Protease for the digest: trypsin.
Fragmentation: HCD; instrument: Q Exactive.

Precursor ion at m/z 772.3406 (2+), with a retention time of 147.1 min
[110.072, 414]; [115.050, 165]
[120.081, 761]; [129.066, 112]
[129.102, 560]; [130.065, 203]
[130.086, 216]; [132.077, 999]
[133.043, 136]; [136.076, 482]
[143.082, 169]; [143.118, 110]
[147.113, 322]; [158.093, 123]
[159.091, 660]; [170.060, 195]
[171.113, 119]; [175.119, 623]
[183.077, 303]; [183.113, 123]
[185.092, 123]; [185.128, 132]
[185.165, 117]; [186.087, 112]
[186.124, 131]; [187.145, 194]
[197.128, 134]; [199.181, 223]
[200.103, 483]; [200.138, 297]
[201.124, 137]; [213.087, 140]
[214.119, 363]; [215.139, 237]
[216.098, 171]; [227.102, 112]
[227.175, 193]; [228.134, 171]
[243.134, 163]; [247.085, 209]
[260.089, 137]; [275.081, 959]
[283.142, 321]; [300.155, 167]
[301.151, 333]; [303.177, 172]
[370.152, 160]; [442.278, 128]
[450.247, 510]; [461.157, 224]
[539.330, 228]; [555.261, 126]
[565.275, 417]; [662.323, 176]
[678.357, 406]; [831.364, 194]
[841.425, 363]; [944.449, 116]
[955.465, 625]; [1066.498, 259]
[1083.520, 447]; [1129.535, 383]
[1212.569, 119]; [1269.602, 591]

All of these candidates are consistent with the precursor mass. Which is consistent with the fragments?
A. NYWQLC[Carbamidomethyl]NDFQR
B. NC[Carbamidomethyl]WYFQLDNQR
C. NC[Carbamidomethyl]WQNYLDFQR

The answer is C. Count of matched b and y ions: 4 for A, 6 for B and 11 for C.

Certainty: 0.99
Fragment annotation: imm(F) at 120.08 | imm(C(cam)) at 133.04 | imm(Y) at 136.08 | y1-NH3 at 158.09 | imm(W) at 159.09 | y1 at 175.12 | a2 at 247.09 | b2 at 275.08 | y2 at 303.18 | y3 at 450.25 | b3 at 461.16 | y4 at 565.28 | y5 at 678.36 | y6 at 841.43 | y7 at 955.47 | y8-NH3 at 1066.50 | y8 at 1083.52 | y9 at 1269.60